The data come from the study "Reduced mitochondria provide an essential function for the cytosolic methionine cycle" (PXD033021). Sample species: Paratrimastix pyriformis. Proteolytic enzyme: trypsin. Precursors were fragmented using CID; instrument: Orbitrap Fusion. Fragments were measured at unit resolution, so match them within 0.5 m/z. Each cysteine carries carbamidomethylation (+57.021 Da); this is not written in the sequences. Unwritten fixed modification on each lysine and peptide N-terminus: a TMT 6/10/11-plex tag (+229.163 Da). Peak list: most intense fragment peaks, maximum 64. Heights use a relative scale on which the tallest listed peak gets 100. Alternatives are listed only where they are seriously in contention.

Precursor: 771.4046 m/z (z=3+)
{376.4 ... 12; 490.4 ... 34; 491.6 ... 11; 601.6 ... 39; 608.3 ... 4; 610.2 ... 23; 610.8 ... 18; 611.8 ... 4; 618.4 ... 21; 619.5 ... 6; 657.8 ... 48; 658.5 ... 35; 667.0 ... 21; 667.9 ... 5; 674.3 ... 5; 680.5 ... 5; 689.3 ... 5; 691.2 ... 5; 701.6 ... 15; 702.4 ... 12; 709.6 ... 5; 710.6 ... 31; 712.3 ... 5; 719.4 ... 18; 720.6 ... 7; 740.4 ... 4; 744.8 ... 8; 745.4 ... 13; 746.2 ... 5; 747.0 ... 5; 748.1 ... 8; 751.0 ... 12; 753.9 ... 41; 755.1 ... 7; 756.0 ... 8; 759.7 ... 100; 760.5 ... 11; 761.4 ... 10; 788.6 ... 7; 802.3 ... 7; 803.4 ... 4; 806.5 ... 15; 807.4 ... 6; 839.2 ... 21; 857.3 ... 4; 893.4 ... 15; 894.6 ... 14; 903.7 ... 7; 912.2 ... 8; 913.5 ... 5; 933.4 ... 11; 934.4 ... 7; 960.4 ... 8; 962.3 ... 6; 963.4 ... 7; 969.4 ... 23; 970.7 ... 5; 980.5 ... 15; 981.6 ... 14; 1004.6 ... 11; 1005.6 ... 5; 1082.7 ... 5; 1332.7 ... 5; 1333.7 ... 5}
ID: SDWALMANTLSSSTQNK, near certain
Modifications: only the fixed ones
Calculated mass: 2311.1884 Da
Explained intensity: 57%
Taxon: Paratrimastix pyriformis
Observed mass: 2311.192 Da
Peak labels:
mz,ion
376.4,y1
490.4,y2
719.4,y4
806.5,y5
893.4,y6
980.5,y7
756.0,y12++
689.3,b4
802.3,b5
933.4,b6
1004.6,b7
610.2,b9++
1332.7,b10
667.0,b10++
710.6,b11++
753.9,b12++
912.2,b15++
969.4,b16++
963.4,y7-NH3
601.6,b9-H2O++
657.8,b10-H2O++
744.8,b12-H2O++
618.4,y3 or b3
701.6,b11-H2O++ or y4-H2O
839.2,b14-H2O++ or y14-H2O++
491.6,y2 isotope
803.4,b5 isotope
807.4,y5 isotope
934.4,b6 isotope
1005.6,b7 isotope